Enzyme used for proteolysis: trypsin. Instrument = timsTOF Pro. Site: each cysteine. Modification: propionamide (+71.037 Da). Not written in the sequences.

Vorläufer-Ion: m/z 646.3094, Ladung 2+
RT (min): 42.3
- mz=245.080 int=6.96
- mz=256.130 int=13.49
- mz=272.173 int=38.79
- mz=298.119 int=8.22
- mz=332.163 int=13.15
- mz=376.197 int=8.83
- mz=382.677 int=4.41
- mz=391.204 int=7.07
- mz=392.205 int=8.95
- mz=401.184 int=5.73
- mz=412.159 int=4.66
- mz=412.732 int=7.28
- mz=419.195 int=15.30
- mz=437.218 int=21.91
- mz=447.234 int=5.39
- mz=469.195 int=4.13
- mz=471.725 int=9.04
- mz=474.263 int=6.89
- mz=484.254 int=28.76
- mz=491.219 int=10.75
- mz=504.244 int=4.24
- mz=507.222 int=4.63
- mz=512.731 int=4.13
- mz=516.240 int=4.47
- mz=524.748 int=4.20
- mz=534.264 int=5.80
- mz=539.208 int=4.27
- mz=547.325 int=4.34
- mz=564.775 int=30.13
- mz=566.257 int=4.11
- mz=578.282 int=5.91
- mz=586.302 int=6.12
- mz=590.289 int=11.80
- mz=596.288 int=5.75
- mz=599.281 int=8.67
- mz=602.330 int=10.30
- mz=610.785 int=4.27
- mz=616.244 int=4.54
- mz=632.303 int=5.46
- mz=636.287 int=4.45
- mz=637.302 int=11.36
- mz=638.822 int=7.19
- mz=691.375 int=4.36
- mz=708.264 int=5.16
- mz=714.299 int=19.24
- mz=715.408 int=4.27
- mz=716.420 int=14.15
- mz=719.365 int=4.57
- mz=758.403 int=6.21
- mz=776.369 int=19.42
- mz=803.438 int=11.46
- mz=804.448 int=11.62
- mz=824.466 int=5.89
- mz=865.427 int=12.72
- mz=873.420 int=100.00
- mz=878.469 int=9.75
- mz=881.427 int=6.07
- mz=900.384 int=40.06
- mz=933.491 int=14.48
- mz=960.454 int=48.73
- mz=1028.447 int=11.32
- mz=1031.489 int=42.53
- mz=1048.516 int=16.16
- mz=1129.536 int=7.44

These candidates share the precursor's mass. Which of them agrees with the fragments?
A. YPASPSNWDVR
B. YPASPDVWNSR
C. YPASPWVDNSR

Answer: C

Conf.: near certain
Annotated peaks: 256.130 (internal PAS), 332.163 (b3), 376.197 (y3), 401.184 (b4-18), 419.195 (b4), 437.218 (y7^2), 471.725 (y8-18^2), 491.219 (y4), 516.240 (b5), 564.775 (y10^2), 590.289 (y5), 637.302 (precursor-18^2), 776.369 (y6), 873.420 (y7), 960.454 (y8), 1031.489 (y9)